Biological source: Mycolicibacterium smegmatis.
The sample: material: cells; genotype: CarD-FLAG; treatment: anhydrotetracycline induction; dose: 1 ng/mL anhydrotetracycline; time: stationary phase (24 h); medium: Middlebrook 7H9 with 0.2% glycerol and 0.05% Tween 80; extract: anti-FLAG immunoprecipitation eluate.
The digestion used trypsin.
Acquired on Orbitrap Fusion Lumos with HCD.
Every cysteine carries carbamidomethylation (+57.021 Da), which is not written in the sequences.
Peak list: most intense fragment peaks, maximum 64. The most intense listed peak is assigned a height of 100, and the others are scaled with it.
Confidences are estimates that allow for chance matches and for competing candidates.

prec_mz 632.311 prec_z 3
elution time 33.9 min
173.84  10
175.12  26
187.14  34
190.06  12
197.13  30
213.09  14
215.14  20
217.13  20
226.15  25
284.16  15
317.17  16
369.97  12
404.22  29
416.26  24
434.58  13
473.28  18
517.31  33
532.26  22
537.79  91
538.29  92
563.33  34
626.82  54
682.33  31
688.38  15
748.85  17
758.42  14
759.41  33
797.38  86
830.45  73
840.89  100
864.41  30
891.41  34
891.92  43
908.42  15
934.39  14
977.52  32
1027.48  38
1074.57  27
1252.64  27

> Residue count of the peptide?
Length: 17 residues.

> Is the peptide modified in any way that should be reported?
No, nothing to report.

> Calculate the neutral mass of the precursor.
First m/z − 1.00728, then × 3: 1893.911 Da.

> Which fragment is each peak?
175.12 -> y1 +R, 416.26 -> y4 +AAV, 563.33 -> y5 +F, 864.41 -> y8 +DAD, 1027.48 -> y9 +Y, 1252.64 -> y11 +PK, 626.82 -> y11(2+), 748.85 -> y13(2+) +DE, 797.38 -> y14(2+) +P, 840.89 -> y15(2+) +S, 891.41 -> y16(2+) +T, 215.14 -> b2 +IT, 682.33 -> y12-H2O(2+), 197.13 -> b2-H2O, 284.16 -> b3-H2O, 187.14 -> a2, 213.09 -> internal PD, 226.15 -> internal PK, 891.92 -> y16(2+)+i

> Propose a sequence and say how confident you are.
ITSPDEPKYDADFAAVR (almost certain, 99%)

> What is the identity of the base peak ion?
The peak at m/z 840.89 belongs to y15(2+), i.e. the last 15 residues (SPDEPKYDADFAAVR), charge 2+.

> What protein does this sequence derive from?
UDP-N-acetylglucosamine 1-carboxyvinyltransferase (murA, I7FIQ1), residues 74 to 90.

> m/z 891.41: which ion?
Ion: y16(2+). m/z: 891.41. Corresponds to the last 16 residues (TSPDEPKYDADFAAVR), charge 2+.

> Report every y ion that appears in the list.
y1, y4, y5, y8, y9, y11, y13, y14, y15 and y16.